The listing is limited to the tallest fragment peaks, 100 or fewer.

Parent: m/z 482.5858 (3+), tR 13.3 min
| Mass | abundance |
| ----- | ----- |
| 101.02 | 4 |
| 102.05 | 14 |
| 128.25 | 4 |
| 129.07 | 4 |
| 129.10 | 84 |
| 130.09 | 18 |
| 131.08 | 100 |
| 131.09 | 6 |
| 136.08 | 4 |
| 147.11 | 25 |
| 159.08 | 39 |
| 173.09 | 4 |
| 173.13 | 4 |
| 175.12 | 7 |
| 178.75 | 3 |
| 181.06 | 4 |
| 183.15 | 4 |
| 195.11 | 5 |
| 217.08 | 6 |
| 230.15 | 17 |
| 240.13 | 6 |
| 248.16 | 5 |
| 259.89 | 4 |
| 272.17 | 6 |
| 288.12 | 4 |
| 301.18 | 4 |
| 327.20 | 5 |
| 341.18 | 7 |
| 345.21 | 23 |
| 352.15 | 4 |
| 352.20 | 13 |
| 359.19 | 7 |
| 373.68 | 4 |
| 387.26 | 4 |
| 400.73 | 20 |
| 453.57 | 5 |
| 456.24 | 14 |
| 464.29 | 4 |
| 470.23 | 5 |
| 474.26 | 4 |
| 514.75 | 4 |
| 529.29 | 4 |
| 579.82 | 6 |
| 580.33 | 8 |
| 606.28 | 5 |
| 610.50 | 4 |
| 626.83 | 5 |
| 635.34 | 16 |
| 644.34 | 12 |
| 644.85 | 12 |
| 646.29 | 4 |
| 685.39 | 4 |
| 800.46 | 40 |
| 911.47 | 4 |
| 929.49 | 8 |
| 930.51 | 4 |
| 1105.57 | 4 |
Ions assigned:
147.11	y1
248.16	y2
345.21	y3
474.26	y4
352.20	y6++
800.46	y7
400.73	y7++
929.49	y8
579.82	y10++
644.34	y11++
453.57	y12+++
159.08	b2
288.12	b3
646.29	b6
129.10	y1-H2O
130.09	y1-NH3
230.15	y2-H2O
327.20	y3-H2O
456.24	y4-H2O
685.39	y6-H2O
911.47	y8-H2O
635.34	y11-H2O++
131.08	a2
341.18	int. ETK-H2O
359.19	int. ETK
102.05	imm E
580.33	y10++ 13C
Call: SAETKEPTKEPTK
How sure: 0.99
Modified residues: none; Theoretical neutral mass: 1444.7409 Da; Mass error: -3.7 ppm; Explained intensity: 79%; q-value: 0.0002; Taxon: Saccharomyces cerevisiae; Measured neutral mass: 1444.736 Da; Order not shown by the fragments: T4-K5, T8-K9

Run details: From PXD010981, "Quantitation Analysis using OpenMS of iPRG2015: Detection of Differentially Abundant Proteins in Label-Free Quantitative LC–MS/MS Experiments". The sample comes from Saccharomyces cerevisiae. The sample: strain: S288c (ATCC 204508); material: tryptic digest of whole cells with spiked-in protein digests; spike-in mixture: sample 1. Cleavage enzyme: trypsin. MS/MS on Q Exactive, fragmentation by HCD.